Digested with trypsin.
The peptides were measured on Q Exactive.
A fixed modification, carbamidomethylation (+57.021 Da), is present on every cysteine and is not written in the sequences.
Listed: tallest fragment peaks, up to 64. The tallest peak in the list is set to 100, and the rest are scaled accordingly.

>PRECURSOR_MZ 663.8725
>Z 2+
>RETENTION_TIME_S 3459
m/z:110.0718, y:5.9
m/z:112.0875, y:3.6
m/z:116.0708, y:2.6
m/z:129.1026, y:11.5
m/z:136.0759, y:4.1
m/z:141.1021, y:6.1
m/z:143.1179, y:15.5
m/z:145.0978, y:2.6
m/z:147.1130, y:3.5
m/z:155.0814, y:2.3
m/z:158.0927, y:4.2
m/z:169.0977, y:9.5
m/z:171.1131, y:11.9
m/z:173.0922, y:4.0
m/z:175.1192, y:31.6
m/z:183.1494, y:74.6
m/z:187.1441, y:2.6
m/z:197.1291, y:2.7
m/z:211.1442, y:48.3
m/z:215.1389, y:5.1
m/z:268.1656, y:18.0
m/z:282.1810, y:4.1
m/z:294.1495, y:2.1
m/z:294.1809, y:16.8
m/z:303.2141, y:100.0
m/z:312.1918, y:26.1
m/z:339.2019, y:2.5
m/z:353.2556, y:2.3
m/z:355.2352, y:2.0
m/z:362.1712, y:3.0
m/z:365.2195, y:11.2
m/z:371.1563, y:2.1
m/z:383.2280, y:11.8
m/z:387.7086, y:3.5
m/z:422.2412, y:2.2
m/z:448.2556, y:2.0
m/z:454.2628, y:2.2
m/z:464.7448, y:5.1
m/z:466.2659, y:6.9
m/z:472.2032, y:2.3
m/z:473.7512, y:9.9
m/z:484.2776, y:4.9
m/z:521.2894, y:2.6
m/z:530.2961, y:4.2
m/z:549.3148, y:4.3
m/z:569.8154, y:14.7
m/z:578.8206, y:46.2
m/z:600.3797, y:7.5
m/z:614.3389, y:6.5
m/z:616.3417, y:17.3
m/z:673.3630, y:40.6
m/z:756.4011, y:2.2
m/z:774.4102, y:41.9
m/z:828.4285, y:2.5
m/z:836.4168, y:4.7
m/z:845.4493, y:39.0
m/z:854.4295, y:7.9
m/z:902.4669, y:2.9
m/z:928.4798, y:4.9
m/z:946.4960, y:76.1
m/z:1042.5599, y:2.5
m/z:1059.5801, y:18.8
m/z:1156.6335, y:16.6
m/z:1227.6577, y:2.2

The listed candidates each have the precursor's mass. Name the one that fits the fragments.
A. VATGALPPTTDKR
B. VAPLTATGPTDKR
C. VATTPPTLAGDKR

B: VAPLTATGPTDKR.

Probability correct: 99%
Labelled peaks:
303.2141  y2
946.4960  y9
183.1494  int. PL-28
211.1442  int. PL
578.8206  y11^2
774.4102  y7
673.3630  y6
845.4493  y8
175.1192  y1
312.1918  int. PLT
1059.5801  y10
268.1656  b3
616.3417  y5
294.1809  int. PLT-18
1156.6335  y11
143.1179  a2
569.8154  y11-18^2
171.1131  b2
383.2280  int. APLT
473.7512  y9^2
169.0977  int. AP
614.3389  y12^2
141.1021  int. AP-28
215.1389  int. LT
464.7448  y9-18^2
484.2776  int. PLTAT
928.4798  y9-18
158.0927  y1-17
530.2961  y10^2
282.1810  int. APL
173.0922  int. TA
112.0875  R-17 immonium
387.7086  y7^2
197.1291  int. LT-18
187.1441  int. LT-28
521.2894  y10-18^2
145.0978  int. TA-28
828.4285  y8-17
1042.5599  y10-17
155.0814  int. GP
756.4011  y7-18
371.1563  int. GPTD